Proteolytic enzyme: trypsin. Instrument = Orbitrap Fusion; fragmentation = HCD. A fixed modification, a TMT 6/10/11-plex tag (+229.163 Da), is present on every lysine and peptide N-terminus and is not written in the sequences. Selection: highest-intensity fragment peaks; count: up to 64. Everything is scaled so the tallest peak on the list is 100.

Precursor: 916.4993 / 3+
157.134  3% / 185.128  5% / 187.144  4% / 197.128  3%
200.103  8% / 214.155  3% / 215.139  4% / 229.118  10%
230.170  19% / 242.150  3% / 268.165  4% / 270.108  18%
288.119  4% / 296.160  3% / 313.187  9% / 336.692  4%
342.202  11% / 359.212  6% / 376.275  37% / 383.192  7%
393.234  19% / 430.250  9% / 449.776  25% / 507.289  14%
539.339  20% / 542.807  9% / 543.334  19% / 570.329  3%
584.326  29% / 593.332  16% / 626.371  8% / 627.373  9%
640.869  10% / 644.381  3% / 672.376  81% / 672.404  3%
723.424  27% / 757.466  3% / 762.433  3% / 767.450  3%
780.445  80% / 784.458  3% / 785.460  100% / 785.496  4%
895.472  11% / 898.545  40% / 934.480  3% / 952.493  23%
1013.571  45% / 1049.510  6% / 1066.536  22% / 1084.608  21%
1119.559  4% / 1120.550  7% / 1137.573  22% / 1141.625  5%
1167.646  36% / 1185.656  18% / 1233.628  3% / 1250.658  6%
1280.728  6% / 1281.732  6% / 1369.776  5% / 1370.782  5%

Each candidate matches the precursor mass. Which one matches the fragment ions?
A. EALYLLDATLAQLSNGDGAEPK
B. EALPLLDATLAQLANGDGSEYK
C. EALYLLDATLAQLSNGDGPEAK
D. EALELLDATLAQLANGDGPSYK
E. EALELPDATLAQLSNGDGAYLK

D - EALELLDATLAQLANGDGPSYK.

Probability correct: 99%
Fragment ions:
mz,ion
157.13,int AL-CO
185.13,int AL
187.14,int TL-CO
197.13,int TL-H2O
200.10,int AQ
214.16,int QL-CO
215.14,int TL
229.12,int LD
230.17,intact tag
242.15,int QL
270.11,int DGP
288.12,int DAT
313.19,int LAQ
342.20,int LLD
359.21,b1
376.28,y1
430.25,b2
539.34,y2
543.33,b3
626.37,y3
644.38,a4
672.38,b4
723.42,y4
757.47,a5
762.43,y5-H2O
767.45,b5-H2O
780.45,y5
785.46,b5
895.47,y6
898.55,b6
934.48,y7-H2O
952.49,y7
1013.57,b7
1049.51,y8-NH3
1066.54,y8
1084.61,b8
1119.56,y9-H2O
1120.55,y9-NH3
1137.57,y9
1167.65,b9-H2O
1185.66,b9
1233.63,y10-NH3
1250.66,y10
1280.73,b10-H2O
1281.73,b10-H2O iso1
1369.78,b11
1370.78,b11 iso1